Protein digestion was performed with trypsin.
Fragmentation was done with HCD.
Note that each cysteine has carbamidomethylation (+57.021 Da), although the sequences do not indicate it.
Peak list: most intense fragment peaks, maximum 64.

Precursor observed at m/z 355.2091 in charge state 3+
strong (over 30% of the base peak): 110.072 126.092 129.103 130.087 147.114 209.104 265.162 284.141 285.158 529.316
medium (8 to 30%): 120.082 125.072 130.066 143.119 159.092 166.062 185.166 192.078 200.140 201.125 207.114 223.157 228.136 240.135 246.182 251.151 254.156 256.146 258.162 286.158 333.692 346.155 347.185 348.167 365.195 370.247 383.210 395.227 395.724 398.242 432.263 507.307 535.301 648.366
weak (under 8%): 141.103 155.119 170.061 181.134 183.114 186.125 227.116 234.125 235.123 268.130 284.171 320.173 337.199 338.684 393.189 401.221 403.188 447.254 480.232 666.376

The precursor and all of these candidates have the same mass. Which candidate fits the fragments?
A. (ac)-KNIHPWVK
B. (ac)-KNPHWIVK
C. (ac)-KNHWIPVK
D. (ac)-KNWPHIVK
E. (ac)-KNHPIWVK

Pick A, (ac)-KNIHPWVK. Matched b and y ions by option: 11 for A, 4 for B, 4 for C, 4 for D and 5 for E.

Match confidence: 98%
Ion assignments: 147.114 (y1+), 246.182 (y2+), 432.263 (y3+), 529.316 (y4+), 265.162 (y4++), 666.376 (y5+), 333.692 (y5++), 447.254 (y7++), 285.158 (b2+), 398.242 (b3+), 535.301 (b4+), 129.103 (y1-H2O+), 130.087 (y1-NH3+), 268.130 (b2-NH3+), 143.119 (a1+), 370.247 (a3+), 507.307 (a4+), 365.195 (int. NIH), 383.210 (int. PWV), 110.072 (imm. H), 159.092 (imm. W)